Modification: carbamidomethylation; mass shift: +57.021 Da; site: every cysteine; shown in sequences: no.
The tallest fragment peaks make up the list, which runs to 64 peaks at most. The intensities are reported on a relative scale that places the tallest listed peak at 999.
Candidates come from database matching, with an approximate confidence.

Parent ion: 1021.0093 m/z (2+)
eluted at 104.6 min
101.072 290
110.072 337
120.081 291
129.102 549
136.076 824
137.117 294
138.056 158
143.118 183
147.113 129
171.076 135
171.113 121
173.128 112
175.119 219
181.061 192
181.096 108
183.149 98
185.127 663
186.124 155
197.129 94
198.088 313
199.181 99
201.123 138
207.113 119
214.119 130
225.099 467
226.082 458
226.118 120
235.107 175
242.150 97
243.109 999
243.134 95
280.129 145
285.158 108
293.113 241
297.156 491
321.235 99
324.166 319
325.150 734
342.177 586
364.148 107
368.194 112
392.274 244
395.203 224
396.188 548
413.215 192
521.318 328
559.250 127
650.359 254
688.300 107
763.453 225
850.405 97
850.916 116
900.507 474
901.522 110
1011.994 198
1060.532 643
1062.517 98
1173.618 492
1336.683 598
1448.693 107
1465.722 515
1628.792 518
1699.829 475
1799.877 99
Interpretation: QNVAYQYLCRLEEAKR [90%]
Modified residues: only the fixed ones
Formula: C88H141N27O27S
Calculated mass: 2040.0211 Da
Intensity explained: 40%
Protein: Ras GTPase-activating-like protein IQGAP3 (IQGAP3, Q86VI3)
Protein positions: 27-42
Taxon: Homo sapiens
Observed mass: 2040.004 Da
Fragment assignments:
101.072 290 [a1]
110.072 337 [unknown]
120.081 291 [unknown]
129.102 549 [unknown]
136.076 824 [imm Y]
137.117 294 [unknown]
138.056 158 [unknown]
143.118 183 [int(VA-CO)]
147.113 129 [unknown]
171.076 135 [unknown]
171.113 121 [int(VA)]
173.128 112 [unknown]
175.119 219 [y1]
181.061 192 [unknown]
181.096 108 [unknown]
183.149 98 [unknown]
185.127 663 [unknown]
186.124 155 [int(NV-CO)]
197.129 94 [unknown]
198.088 313 [unknown]
199.181 99 [unknown]
201.123 138 [unknown]
207.113 119 [int(AY-CO)]
214.119 130 [int(NV)]
225.099 467 [b2-H2O]
226.082 458 [b2-NH3]
226.118 120 [unknown]
235.107 175 [int(AY)]
242.150 97 [unknown]
243.109 999 [b2]
243.134 95 [int(LE)]
280.129 145 [unknown]
285.158 108 [int(NVA)]
293.113 241 [unknown]
297.156 491 [unknown]
321.235 99 [unknown]
324.166 319 [b3-H2O]
325.150 734 [b3-NH3]
342.177 586 [b3]
364.148 107 [unknown]
368.194 112 [unknown]
392.274 244 [unknown]
395.203 224 [b4-H2O]
396.188 548 [b4-NH3]
413.215 192 [b4]
521.318 328 [unknown]
559.250 127 [b5-NH3]
650.359 254 [unknown]
688.300 107 [unknown]
763.453 225 [unknown]
850.405 97 [unknown]
850.916 116 [unknown]
900.507 474 [unknown]
901.522 110 [y7]
1011.994 198 [unknown]
1060.532 643 [unknown]
1062.517 98 [unknown]
1173.618 492 [unknown]
1336.683 598 [unknown]
1448.693 107 [unknown]
1465.722 515 [unknown]
1628.792 518 [unknown]
1699.829 475 [unknown]
1799.877 99 [unknown]

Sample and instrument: Organism of origin: Homo sapiens. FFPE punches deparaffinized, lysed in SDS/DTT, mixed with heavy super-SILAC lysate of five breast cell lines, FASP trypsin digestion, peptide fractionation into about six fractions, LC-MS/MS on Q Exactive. Conditions of this sample: material: breast tumour tissue (FFPE) spiked with super-SILAC mix. The digesting enzyme was trypsin. The spectra were recorded with HCD fragmentation.